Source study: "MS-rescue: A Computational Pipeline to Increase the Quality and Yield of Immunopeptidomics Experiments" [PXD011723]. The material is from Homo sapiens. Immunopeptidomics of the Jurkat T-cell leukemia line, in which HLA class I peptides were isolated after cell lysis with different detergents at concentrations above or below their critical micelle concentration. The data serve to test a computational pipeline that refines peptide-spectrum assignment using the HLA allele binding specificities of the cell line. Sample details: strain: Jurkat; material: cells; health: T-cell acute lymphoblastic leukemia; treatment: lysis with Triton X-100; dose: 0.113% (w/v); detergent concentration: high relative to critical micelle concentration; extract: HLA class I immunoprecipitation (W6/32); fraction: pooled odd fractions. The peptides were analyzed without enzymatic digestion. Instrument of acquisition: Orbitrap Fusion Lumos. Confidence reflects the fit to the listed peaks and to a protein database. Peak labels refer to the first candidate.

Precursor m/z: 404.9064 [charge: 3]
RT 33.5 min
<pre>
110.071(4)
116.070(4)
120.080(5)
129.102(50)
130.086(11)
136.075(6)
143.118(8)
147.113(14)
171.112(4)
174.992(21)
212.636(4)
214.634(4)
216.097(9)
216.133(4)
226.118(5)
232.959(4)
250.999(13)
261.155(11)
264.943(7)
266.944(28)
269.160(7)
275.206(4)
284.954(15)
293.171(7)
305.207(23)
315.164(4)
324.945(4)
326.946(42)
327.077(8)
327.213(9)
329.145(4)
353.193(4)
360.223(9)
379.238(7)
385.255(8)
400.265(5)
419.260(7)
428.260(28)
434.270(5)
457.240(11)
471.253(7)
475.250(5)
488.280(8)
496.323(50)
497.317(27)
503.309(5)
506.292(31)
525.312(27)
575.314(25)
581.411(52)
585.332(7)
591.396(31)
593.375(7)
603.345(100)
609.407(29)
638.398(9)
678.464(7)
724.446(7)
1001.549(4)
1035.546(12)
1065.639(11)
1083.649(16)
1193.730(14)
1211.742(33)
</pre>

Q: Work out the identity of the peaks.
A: y1 +K 147.113; y2 +N 261.155; y3 +V 360.223; y4 +Q 488.280; y5 +S 575.314; b2 +AV 171.112; b3 +R 327.213; b4 +T 428.260; b4^2 214.634; b5 +P 525.312; b6 +L 638.398; y1-H2O 129.102; y1-NH3 130.086; y4-NH3 471.253; a2 143.118; a4 400.265; a5 497.317

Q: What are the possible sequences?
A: AVRTPLSQVNK
Confidence: 99%

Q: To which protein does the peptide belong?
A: Citron Rho-interacting kinase (CIT, O14578), residues 2010 to 2020.

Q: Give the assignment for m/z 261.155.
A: Assignment for m/z 261.155: y2, i.e. the last 2 residues (NK), charge 1+.

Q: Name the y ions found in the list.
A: y1, y2, y3, y4 and y5.